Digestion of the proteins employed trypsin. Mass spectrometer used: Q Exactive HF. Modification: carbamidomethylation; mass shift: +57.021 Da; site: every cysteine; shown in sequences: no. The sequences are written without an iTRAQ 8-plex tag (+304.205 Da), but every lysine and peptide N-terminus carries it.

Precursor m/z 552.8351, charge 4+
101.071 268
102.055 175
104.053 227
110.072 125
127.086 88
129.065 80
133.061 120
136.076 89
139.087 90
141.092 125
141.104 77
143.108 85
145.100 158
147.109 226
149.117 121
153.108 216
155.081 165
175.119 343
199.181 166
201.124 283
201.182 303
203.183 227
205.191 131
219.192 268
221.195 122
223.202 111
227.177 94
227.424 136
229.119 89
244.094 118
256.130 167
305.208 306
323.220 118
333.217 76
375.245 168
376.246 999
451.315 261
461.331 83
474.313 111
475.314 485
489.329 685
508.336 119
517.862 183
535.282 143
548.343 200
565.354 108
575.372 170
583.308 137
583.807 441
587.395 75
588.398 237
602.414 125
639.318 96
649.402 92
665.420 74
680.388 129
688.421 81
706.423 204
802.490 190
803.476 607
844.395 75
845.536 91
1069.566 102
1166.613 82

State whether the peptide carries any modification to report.
No modification to report.

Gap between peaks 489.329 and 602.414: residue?
It works out to 113.085, which fits leucine or isoleucine (L/I) (residue mass 113.084).

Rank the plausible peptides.
- ALLKDQQPGTFLLR, probability 99%

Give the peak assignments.
101.071: Q immonium, 175.119: y1, 256.130: internal-PGT, 376.246: b1, 489.329: b2, 517.862: b4^2, 548.343: precursor-H2O^4, 575.372: b5^2, 602.414: b3, 649.402: y5, 688.421: y6-H2O, 706.423: y6, 803.476: y7

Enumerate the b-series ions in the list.
b1, b2, b3, b4 and b5.

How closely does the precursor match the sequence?
theoretical_mz=552.8386; error=-6.3 ppm.

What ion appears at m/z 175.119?
The peak at m/z 175.119 is the ion y1, which here means the last residue (R), charge 1+.